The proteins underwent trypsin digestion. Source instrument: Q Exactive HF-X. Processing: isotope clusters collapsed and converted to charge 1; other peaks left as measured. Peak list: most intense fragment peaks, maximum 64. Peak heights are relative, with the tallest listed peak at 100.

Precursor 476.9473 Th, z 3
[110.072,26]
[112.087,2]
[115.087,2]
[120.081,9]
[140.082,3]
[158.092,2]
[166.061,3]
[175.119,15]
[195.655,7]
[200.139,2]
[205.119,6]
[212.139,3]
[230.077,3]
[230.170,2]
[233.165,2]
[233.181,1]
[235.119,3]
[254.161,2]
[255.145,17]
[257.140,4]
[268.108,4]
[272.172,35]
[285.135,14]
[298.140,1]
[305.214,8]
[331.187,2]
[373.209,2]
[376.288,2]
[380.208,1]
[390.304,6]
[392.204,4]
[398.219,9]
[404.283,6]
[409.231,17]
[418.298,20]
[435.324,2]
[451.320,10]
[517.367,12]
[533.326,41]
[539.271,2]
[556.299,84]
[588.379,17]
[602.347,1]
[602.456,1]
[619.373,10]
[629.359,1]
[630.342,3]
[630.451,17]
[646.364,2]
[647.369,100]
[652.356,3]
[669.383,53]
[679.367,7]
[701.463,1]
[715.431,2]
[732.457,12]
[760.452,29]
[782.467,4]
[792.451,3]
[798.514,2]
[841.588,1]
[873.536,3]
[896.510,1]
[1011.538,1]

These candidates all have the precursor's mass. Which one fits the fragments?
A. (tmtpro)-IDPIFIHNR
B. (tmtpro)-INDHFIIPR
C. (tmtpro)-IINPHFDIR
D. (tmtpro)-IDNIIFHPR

Option D.

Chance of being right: 0.99
Peak assignments: 175.119 = y1; 272.172 = y2; 409.231 = y3; 205.119 = y3^2; 556.299 = y4; 669.383 = y5; 782.467 = y6; 896.510 = y7; 1011.538 = y8; 418.298 = b1; 533.326 = b2; 647.369 = b3; 760.452 = b4; 873.536 = b5; 158.092 = y1-17; 254.161 = y2-18; 255.145 = y2-17; 392.204 = y3-17; 539.271 = y4-17; 652.356 = y5-17; 629.359 = b3-18; 630.342 = b3-17; 390.304 = a1; 619.373 = a3; 732.457 = a4; 230.077 = int(DN); 235.119 = int(HP); 257.140 = int(FH-28); 285.135 = int(FH); 398.219 = int(IFH); 110.072 = immonium H; 112.087 = immonium R-17; 120.081 = immonium F; 305.214 = whole tag